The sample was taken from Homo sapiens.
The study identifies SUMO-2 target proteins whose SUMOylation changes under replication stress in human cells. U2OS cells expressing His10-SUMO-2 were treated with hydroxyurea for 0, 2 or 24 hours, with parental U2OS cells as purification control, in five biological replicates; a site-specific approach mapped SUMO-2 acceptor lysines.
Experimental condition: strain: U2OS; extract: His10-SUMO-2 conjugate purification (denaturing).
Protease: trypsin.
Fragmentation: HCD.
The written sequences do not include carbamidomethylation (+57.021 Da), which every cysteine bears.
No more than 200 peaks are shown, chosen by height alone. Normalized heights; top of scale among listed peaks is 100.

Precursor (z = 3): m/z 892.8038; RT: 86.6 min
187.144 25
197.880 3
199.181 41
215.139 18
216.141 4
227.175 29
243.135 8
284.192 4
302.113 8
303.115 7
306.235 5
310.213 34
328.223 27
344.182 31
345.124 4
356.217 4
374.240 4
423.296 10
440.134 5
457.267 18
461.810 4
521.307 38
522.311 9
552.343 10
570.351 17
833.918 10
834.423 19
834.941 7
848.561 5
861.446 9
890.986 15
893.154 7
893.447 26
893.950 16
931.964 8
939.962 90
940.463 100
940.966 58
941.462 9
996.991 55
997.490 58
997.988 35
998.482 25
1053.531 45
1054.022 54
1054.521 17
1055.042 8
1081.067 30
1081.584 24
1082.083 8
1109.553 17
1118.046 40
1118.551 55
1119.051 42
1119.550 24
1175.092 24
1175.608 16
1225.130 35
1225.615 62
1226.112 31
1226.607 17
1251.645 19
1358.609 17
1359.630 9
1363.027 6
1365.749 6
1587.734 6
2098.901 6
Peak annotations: y4 = 374.240, y5 +F = 521.307, y11 = 1251.645, y15^2+ = 833.918, y17^2+ +PD = 939.962, y18^2+ +N = 996.991, y19^2+ +I = 1053.531, y20^2+ +E = 1118.046, y22^2+ +TI = 1225.130, b2 +LI = 227.175, b3 +T = 328.223, b5 +IE = 570.351, y20-NH3^2+ = 1109.553, b3-H2O = 310.213, b4-H2O = 423.296, b5-H2O = 552.343, a2 = 199.181, int IT-CO = 187.144, int IT = 215.139, int IE = 243.135, int CAA = 303.115, int TIE = 344.182, int IEI = 356.217, int ITIE = 457.267, int IT isotope = 216.141, y5 isotope = 522.311, y15^2+ isotope = 834.423, y17^2+ isotope = 940.463, y17^2+ 2nd isotope = 940.966, y17^2+ 3rd isotope = 941.462, y18^2+ isotope = 997.490, y18^2+ 2nd isotope = 997.988, y18^2+ 3rd isotope = 998.482, y20^2+ isotope = 1118.551, y20^2+ 2nd isotope = 1119.051, y20^2+ 3rd isotope = 1119.550
Best candidate: LITIEINPDCAAITQRMVDFAGVK isolated at M+1
Posterior probability: 0.90
Next best: n/a
Modified residues: only the fixed ones; Calculated mass: 2674.3822 Da; Backbone bonds with an ion: 10 of 23; Precursor neutral mass: 2675.390 Da (M+1 peak); Order not fixed by the main ion series: P8-D9, C10-I13, T14-D19, A21-K24